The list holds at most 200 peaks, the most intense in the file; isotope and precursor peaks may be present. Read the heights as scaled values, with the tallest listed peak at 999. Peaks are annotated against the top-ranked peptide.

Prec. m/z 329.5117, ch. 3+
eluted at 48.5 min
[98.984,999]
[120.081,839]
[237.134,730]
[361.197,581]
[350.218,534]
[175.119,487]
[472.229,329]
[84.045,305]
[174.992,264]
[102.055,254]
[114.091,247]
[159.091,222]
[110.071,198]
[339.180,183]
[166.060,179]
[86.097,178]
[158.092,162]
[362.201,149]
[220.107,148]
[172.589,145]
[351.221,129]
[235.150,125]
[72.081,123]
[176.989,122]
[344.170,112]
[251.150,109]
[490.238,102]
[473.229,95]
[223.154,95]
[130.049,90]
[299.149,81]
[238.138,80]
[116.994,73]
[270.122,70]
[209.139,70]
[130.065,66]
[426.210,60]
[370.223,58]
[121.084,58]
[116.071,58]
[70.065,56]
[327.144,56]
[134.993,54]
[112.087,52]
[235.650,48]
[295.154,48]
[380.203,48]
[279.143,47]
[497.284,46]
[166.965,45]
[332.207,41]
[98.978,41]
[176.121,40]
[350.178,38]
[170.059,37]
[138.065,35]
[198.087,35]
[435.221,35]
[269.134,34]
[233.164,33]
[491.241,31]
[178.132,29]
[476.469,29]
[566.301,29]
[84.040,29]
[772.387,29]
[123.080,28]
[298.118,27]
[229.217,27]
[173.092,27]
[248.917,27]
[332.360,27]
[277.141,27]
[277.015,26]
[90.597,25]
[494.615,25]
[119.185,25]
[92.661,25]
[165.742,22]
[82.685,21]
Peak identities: 175.119: y(1) +R; 361.197: y(2) +W; 490.238: y(3) +E; 295.154: y(4)^2+ +V; 251.150: b(2) +LH; 497.284: b(4) +FV; 158.092: y(1)-NH3; 344.170: y(2)-NH3; 172.589: y(2)-NH3^2+; 472.229: y(3)-H2O; 380.203: b(3)-H2O; 223.154: a(2); 370.223: a(3); 72.081: imm V; 84.045: imm E-H2O; 86.097: imm L/I; 102.055: imm E; 110.071: imm H; 112.087: imm R-NH3; 120.081: imm F; 159.091: imm W; 121.084: imm F M+1; 173.092: y(2)-NH3^2+ M+1; 176.121: y(1) M+1; 362.201: y(2) M+1; 473.229: y(3)-H2O M+1; 491.241: y(3) M+1
Hits:
- LHFVEWR (prob. 45%)
- LHFVWER (prob. 25%)
Precursor neutral mass: 985.513 Da

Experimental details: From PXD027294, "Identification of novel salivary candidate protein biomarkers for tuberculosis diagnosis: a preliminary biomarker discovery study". The sample material stems from Homo sapiens. Sample conditions: material: saliva. The proteins were cleaved with trypsin. Acquisition details: instrument Q Exactive, fragmentation HCD.